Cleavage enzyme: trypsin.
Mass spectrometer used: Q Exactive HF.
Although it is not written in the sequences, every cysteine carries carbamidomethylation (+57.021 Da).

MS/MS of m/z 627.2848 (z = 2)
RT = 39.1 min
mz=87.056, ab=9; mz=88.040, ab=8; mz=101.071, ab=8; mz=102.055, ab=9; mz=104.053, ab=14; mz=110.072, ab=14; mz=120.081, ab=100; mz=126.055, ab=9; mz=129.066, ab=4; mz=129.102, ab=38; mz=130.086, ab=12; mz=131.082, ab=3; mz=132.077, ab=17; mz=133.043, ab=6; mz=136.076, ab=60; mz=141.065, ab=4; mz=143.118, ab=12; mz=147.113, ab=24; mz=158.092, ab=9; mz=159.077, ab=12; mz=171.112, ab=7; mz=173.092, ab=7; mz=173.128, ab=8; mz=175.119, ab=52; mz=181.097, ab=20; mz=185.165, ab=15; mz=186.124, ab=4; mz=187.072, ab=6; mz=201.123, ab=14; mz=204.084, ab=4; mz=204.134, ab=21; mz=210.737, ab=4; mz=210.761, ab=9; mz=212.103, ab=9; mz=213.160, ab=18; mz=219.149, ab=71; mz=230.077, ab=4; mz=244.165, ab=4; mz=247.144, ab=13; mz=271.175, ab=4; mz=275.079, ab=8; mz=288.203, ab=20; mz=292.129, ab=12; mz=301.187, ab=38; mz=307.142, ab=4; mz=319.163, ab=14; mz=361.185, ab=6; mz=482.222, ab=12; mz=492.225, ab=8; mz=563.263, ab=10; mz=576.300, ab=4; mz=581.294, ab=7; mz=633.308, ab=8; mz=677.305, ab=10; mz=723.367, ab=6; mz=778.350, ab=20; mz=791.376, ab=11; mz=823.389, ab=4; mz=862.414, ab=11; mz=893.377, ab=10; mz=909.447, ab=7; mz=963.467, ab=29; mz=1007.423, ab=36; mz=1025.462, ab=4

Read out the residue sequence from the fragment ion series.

Precursor m/z 627.2848, charge 2+, neutral mass 1252.555 Da.

Beginning at water plus a proton (19.018), read the y ions from the C-terminus:
y1 175.119: +156.101 = R
y 492.225: +317.106 = tentatively M + W, order unknown
y 563.263: +71.038 = A
y 677.305: +114.042 = N
y 778.350: +101.045 = T
y 1007.423: +229.073 = tentatively D + N, order unknown
MH+ minus the last y ion: 246.14 = tentatively F + V, order unknown

b ions in order from the N-terminus, measured from a proton (1.007):
b2 247.144: +246.137 = tentatively F + V, order unknown
b3 361.185: +114.041 = N
b 893.377: +532.192 = unidentified residues
MH+ minus water minus the last b ion: 342.17 = tentatively R + W, order unknown

The complement of y 778.350 lies 115.03 from b 361.185: D
The complement of y 492.225 lies 131.03 from b 893.377: M
The complement of y 175.119 lies 186.07 from b 893.377: tentatively W, or A + D, or E + G, order unknown

Combined: <246.137>NDTNAM<186.07>R. These steps give only the mass of each gap.

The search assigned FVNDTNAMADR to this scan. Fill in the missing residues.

- FV: calculated 246.137, observed 246.137
- AD: calculated 186.064, observed 186.07
The peptide's calculated mass is 1252.551 Da.

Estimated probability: 99%
Ion assignments:
- 175.119: y(1)
- 492.225: y(4)
- 563.263: y(5)
- 677.305: y(6)
- 778.350: y(7)
- 1007.423: y(9)
- 247.144: b(2)
- 361.185: b(3)
- 893.377: b(8)
- 158.092: y(1)-NH3
- 219.149: a(2)
- 87.056: N immonium
- 88.040: D immonium
- 104.053: M immonium
- 120.081: F immonium